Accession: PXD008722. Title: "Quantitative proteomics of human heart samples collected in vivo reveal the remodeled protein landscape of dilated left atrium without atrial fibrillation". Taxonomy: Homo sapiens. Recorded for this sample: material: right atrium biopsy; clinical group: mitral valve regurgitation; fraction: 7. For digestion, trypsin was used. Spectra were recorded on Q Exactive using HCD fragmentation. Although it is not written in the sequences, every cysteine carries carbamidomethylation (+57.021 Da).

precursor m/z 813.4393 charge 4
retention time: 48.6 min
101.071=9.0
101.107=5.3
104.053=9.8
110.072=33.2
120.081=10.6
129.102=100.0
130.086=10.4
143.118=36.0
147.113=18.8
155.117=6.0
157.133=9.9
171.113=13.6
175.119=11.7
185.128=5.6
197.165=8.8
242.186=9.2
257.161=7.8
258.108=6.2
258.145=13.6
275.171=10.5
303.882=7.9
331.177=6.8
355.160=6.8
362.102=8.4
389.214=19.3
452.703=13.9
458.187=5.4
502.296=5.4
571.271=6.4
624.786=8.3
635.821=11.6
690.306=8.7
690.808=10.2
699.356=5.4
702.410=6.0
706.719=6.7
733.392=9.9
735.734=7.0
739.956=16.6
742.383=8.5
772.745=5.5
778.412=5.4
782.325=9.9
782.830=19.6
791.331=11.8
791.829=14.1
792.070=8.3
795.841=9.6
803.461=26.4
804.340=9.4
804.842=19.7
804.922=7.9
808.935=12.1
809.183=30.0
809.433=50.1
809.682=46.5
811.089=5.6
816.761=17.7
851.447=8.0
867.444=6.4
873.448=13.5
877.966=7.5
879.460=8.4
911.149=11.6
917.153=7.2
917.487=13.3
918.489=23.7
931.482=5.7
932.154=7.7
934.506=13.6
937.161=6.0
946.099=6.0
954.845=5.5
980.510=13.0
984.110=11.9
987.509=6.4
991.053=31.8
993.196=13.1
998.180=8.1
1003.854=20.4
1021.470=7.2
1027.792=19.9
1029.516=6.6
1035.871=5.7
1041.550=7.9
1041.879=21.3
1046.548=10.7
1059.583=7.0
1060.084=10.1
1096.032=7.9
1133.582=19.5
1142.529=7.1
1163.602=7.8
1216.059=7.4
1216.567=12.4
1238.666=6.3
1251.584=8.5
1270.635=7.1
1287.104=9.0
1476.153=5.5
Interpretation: KLAEQELIETSERVQLLHSQN[Deamidated]TSLINQK
Match confidence: near certain
Modified residues: deamidation on N21
Chemical formula: C139H236N40O49
Calculated monoisotopic mass: 3249.7205 Da
Mass error: +2.3 ppm
Explained intensity: 55%
Order not shown by the fragments: A3-E4, Q5-I8, E9-Q15
Fragment ions: 101.07 Imm-Q; 101.11 a1; 110.07 Imm-H; 129.10 y1-H2O; 130.09 y1-NH3; 147.11 y1; 242.19 b2; 257.16 y2-H2O; 258.15 y2-NH3; 275.17 y2; 389.21 y3; 458.19 int AEQE; 502.30 y4; 635.82 y11(2+); 702.41 y6; 706.72 b18(3+); 735.73 b19(3+); 778.41 b20(3+); 803.46 y7; 808.94 parent-H2O(4+); 809.18 parent-NH3(4+); 809.43 parent-NH3(4+) iso1; 809.68 parent-NH3(4+) iso2; 816.76 b21(3+); 877.97 b15(2+); 879.46 b23(3+); 917.15 b24(3+); 917.49 b24(3+) iso1; 918.49 y8; 934.51 b16(2+); 937.16 y24(3+); 954.85 b25(3+); 991.05 b17(2+); 1003.85 y26(3+); 1029.52 y9-NH3; 1041.55 y27(3+); 1041.88 y27(3+) iso1; 1046.55 y9; 1059.58 b18(2+); 1060.08 b18(2+) iso1; 1133.58 y10; 1163.60 y20(2+); 1270.64 y11